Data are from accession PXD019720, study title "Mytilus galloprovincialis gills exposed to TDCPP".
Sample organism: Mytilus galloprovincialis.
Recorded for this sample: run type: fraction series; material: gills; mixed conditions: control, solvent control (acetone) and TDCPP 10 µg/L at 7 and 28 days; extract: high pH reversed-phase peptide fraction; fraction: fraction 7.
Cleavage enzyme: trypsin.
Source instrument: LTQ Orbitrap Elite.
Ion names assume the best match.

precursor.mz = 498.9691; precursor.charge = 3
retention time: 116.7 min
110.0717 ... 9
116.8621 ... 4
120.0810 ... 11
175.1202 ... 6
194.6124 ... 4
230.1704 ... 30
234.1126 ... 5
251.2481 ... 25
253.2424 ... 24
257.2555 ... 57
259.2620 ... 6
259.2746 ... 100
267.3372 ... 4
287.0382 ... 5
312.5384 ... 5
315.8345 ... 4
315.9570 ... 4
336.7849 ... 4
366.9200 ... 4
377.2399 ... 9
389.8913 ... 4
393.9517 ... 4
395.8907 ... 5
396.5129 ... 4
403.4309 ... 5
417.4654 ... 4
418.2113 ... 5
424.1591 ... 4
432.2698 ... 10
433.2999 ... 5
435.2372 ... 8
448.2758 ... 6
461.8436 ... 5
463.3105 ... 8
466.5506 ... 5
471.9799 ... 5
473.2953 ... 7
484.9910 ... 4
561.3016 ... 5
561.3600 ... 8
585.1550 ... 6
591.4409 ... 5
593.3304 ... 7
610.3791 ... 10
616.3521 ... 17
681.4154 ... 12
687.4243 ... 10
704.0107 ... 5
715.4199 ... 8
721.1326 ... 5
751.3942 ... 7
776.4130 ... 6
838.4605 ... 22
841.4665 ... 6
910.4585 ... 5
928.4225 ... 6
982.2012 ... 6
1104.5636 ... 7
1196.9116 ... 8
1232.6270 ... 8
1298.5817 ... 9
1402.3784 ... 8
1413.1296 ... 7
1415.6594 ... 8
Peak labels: cleaved tag 230.1704; b(4) 616.3521; y(4) 681.4154; imm(F) 120.0810; a(5) 687.4243; b(2) 432.2698; y(3) 610.3791; y(2) 463.3105; b(5) 715.4199
Ranked matches:
#1 [TMT6plex]-TTPSVVAFSK[TMT6plex], 90%
PTMs: a TMT 6/10/11-plex tag on the N-terminus and a TMT 6/10/11-plex tag on K10; Formula: C63[13C]8H117N13[15N]2O19; Calculated monoisotopic mass: 1493.8859 Da; Bonds covered: 6 of 9; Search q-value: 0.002; Observed mass: 1493.885 Da